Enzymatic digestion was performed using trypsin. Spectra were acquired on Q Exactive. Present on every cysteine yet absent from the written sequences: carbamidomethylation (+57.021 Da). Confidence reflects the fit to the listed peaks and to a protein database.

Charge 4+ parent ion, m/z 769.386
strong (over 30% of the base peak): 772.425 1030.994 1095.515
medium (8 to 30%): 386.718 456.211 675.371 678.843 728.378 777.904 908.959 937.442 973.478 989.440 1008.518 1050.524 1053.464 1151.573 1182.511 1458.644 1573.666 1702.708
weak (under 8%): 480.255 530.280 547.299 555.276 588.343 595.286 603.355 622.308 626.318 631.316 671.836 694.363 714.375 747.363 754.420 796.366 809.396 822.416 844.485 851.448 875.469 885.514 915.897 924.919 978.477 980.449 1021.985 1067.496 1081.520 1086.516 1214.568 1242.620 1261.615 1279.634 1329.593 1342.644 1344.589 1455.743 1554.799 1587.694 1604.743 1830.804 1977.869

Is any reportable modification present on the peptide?
Yes, this peptide has deamidation on N5.

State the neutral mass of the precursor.
Mass (neutral) 3073.515 Da, computed as (m/z − 1.00728) × 4.

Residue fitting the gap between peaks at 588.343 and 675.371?
They sit 87.028 apart, and that matches serine (S) (residue mass 87.032).

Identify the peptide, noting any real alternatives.
IVFKN(deam)NAGYPHNVVFDEDEIPSGVDVAK (probable, 85%) / IVFKNN(deam)AGYPHNVVFDEDEIPSGVDVAK (outside chance, 10%)
These differ only in where the modification sits.

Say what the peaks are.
[(772.425, "y8"), (1095.515, "b19++"), (1030.994, "b18++"), (386.718, "y8++"), (777.904, "b14++"), (728.378, "b13++"), (675.371, "y7"), (908.959, "b16++"), (1008.518, "b9"), (678.843, "b12++"), (456.211, "PSGVD internal"), (973.478, "b17++"), (851.448, "b15++"), (1455.743, "b13"), (1086.516, "b19-H2O++"), (1242.620, "b11"), (1021.985, "b18-H2O++"), (588.343, "y6"), (555.276, "PSGVDV internal"), (547.299, "PHNVV internal"), (1554.799, "b14"), (754.420, "y8-H2O"), (603.355, "b5"), (885.514, "y9")]

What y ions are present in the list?
y6, y7, y8 and y9.

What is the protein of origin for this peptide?
Plastocyanin major isoform, chloroplastic (DRT112, P42699), residues 95 to 122.

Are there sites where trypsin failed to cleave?
Missed cleavage count: 1; located after K4.